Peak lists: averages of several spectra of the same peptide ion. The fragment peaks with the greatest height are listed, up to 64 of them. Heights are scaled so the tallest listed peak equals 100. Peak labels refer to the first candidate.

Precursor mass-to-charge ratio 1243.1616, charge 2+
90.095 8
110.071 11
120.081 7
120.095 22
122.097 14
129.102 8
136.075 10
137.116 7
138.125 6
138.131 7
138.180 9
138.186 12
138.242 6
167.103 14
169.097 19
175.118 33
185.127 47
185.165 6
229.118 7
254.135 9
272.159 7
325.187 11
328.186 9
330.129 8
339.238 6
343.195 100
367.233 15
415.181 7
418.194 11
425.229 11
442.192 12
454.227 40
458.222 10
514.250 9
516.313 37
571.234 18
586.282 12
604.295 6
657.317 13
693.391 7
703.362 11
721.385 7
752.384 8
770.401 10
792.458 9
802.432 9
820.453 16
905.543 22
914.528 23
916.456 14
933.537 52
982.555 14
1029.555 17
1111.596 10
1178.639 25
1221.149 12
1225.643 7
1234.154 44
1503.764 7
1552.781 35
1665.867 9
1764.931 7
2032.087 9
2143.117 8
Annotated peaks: 169.097 int(PA) | 185.127 y(1) | 272.159 y(2) | 325.187 y(3)-H2O | 343.195 y(3) | 367.233 int(PAVV) | 442.192 int(PTNE) | 454.227 b(4) | 458.222 y(4) | 571.234 int(PTNEE) | 586.282 y(5) | 657.317 y(6) | 693.391 a(7) | 721.385 b(7) | 752.384 b(14)++ | 770.401 y(7) | 792.458 a(8) | 820.453 b(8) | 905.543 a(9) | 933.537 b(9) | 982.555 y(9) | 1111.596 y(10) | 1178.639 y(22)++ | 1234.154 parent-H2O++ | 1503.764 b(14) | 1552.781 y(14) | 1665.867 y(15) | 1764.931 y(16) | 2032.087 y(19) | 2143.117 b(20)
Proposed peptide: EGTR(+10)PAVVIPTNEELVIAQDASR(+10) [confident]
Theoretical neutral mass: 2484.3087 Da | Matched intensity: 60% | Source protein: Acetate kinase (ackA, P0A6A3)

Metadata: organism=Escherichia coli. Frag. method: HCD.